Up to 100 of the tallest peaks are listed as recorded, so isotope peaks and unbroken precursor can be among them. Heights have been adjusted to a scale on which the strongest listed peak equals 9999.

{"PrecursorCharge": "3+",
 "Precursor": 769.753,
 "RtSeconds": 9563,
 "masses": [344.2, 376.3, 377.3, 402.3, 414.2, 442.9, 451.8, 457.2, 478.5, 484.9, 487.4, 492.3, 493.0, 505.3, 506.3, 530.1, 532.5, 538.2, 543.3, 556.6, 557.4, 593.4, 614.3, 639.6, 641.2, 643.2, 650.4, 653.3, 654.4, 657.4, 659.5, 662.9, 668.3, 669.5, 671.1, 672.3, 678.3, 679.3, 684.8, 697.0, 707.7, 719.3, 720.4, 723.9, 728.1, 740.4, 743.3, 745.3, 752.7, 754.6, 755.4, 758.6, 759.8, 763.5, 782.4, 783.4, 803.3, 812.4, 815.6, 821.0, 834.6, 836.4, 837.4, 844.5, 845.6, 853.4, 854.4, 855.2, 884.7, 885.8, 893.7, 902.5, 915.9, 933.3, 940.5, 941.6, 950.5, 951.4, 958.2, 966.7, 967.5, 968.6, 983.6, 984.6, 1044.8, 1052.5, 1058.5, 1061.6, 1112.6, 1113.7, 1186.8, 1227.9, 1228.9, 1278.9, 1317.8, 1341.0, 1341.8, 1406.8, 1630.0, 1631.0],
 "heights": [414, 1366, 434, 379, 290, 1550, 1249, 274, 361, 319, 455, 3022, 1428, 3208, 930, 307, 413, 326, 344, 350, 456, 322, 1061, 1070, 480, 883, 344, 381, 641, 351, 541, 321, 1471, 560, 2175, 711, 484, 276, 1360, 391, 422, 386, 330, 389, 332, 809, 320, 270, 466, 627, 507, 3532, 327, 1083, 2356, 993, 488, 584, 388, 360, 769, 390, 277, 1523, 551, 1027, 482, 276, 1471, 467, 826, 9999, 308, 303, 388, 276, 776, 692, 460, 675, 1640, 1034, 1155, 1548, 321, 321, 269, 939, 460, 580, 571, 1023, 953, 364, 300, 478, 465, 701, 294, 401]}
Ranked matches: {"[TMT6plex]-NWLQLVEDINANYEK[TMT6plex]": 0.99}
Mods: a TMT 6/10/11-plex tag on the N-terminus and a TMT 6/10/11-plex tag on K15
Theoretical neutral mass: 2306.2312 Da
Intensity explained: 35%
Backbone bonds with an ion: 11 of 14
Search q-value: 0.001
From protein: asparaginase (PAPYR_931, A0ABQ8UV37)
Residues: 90-104
Species: Paratrimastix pyriformis
Order taken from the database: W2-L5
Ions assigned: y1 (376.3); y2 (505.3); y3 (668.3); y4 (782.4); y5 (853.4); y6 (967.5); y9++ (662.9); b1 (344.2); b5++ (442.9); b6 (983.6); b6++ (492.3); b7 (1112.6); b8++ (614.3); b9++ (671.1); b11++ (763.5); y2-H2O (487.4); y3-H2O (650.4); y5-NH3 (836.4); y6-NH3 (950.5); y1 iso1 (377.3); y2 iso1 (506.3); y3 iso1 (669.5); y4 iso1 (783.4); y5 iso1 (854.4); y6 iso1 (968.6)

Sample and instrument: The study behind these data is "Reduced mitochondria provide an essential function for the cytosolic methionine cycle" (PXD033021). Material from Paratrimastix pyriformis was analysed. Sample details: material: cells; tmt channels: differential centrifugation subcellular fractions (LOPIT). Protease used: trypsin. MS instrument: Orbitrap Fusion | fragmentation: CID. Fragments were measured at unit resolution, so match them within 0.5 m/z.